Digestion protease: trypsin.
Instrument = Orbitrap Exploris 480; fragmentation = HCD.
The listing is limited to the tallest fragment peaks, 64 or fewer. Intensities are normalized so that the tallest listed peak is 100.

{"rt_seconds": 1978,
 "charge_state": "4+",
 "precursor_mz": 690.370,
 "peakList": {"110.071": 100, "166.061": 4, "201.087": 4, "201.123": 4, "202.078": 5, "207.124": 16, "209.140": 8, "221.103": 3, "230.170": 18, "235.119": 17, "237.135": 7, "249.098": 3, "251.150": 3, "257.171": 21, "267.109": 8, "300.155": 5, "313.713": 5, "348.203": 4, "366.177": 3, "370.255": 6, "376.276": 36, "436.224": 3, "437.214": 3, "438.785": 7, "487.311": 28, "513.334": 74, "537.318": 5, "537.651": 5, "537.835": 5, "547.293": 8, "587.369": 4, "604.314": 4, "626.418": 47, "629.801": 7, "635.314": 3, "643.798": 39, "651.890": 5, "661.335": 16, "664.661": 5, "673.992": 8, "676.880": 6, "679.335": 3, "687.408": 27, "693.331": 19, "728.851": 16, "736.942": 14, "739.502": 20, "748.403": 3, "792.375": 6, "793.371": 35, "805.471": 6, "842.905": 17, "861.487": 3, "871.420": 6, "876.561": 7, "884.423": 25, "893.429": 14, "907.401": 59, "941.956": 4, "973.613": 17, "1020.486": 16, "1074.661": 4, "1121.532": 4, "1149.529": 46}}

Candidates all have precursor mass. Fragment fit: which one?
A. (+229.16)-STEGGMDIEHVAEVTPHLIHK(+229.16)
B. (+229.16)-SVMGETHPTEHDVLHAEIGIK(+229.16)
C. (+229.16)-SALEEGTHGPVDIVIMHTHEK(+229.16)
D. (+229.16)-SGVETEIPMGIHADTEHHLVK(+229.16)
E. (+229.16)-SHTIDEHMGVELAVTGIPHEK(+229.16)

Option: A; peptide: (+229.16)-STEGGMDIEHVAEVTPHLIHK(+229.16).

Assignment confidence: 99%
Fragment matches: y1 +K(+229.16) at 376.276; y2 +H at 513.334; y2(2+) at 257.171; y3 +I at 626.418; y3(2+) at 313.713; y4 +L at 739.502; y4(2+) at 370.255; y5 +H at 876.561; y5(2+) at 438.785; y6 +P at 973.613; y6(2+) at 487.311; y7 +T at 1074.661; y7(2+) at 537.835; y8(2+) +V at 587.369; y9(2+) +E at 651.890; y10(2+) +A at 687.408; y11(2+) +V at 736.942; y12(2+) +H at 805.471; y12(3+) at 537.318; b3 +(+229.16)-STE at 547.293; b4 +G at 604.314; b5 +G at 661.335; b6 +M at 792.375; b7 +D at 907.401; b8 +I at 1020.486; b9 +E at 1149.529; b10(2+) +H at 643.798; b11(2+) +V at 693.331; b12(2+) +A at 728.851; b13(2+) +E at 793.371; b14(2+) +V at 842.905; b15(2+) +T at 893.429; b16(2+) +P at 941.956; b17(3+) +H at 673.992; y13-NH3(2+) at 861.487; b15-H2O(2+) at 884.423; a9 at 1121.532; AE internal at 201.087; VT internal at 201.123; PH-CO internal at 207.124; HV-CO internal at 209.140; PH internal at 235.119; HV internal at 237.135; EH-H2O internal at 249.098; HL internal at 251.150; EH internal at 267.109; VAE internal at 300.155; PHL internal at 348.203; EHV internal at 366.177; EHVA internal at 437.214; H immonium at 110.071; cleaved tag at 230.170; y12(3+) iso1 at 537.651